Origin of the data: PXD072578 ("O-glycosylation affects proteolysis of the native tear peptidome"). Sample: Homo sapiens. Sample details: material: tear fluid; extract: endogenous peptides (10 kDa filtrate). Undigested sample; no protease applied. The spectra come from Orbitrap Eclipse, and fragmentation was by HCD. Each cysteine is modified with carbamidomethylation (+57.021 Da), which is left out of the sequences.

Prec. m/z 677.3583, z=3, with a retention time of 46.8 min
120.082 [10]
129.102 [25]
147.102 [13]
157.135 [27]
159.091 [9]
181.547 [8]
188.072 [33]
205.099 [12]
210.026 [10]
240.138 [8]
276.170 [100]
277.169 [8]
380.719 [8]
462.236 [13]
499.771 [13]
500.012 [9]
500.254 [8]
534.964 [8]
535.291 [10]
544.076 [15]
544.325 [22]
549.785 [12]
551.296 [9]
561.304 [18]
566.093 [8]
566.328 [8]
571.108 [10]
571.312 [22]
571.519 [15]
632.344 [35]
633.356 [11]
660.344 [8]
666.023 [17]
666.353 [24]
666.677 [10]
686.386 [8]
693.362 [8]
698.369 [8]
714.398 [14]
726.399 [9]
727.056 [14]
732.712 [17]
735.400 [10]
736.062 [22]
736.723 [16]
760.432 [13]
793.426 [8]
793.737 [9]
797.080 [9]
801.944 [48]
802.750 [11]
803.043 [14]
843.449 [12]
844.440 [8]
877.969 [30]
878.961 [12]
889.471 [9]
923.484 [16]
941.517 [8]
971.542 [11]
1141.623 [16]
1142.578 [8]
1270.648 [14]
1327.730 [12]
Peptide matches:
1. AIQDPRLFAEEKAVADTR 0.99
Molecular formula: C88H144N26O29; Theoretical neutral mass: 2029.0593 Da; Error: -3.0 ppm; Bond coverage: 9 of 17; Source protein: Polymeric immunoglobulin receptor (PIGR, P01833); Residues: 598-615; Observed mass: 2029.053 Da
Explained peaks:
120.082 [10] = imm(F)
129.102 [25] = none
147.102 [13] = none
157.135 [27] = a2
159.091 [9] = none
181.547 [8] = none
188.072 [33] = none
205.099 [12] = none
210.026 [10] = none
240.138 [8] = none
276.170 [100] = y2
277.169 [8] = none
380.719 [8] = y7^2
462.236 [13] = y4
499.771 [13] = none
500.012 [9] = none
500.254 [8] = none
534.964 [8] = none
535.291 [10] = none
544.076 [15] = none
544.325 [22] = none
549.785 [12] = none
551.296 [9] = none
561.304 [18] = y5
566.093 [8] = none
566.328 [8] = none
571.108 [10] = none
571.312 [22] = b10^2
571.519 [15] = none
632.344 [35] = y6
633.356 [11] = none
660.344 [8] = none
666.023 [17] = none
666.353 [24] = y12-H2O^2
666.677 [10] = none
686.386 [8] = none
693.362 [8] = none
698.369 [8] = none
714.398 [14] = internal PRLFAE
726.399 [9] = b13-H2O^2
727.056 [14] = none
732.712 [17] = none
735.400 [10] = b13^2
736.062 [22] = none
736.723 [16] = none
760.432 [13] = y7
793.426 [8] = y14-NH3^2
793.737 [9] = none
797.080 [9] = none
801.944 [48] = y14^2
802.750 [11] = none
803.043 [14] = none
843.449 [12] = none
844.440 [8] = none
877.969 [30] = b16^2
878.961 [12] = none
889.471 [9] = y8
923.484 [16] = y16^2
941.517 [8] = b8
971.542 [11] = none
1141.623 [16] = b10
1142.578 [8] = none
1270.648 [14] = b11
1327.730 [12] = none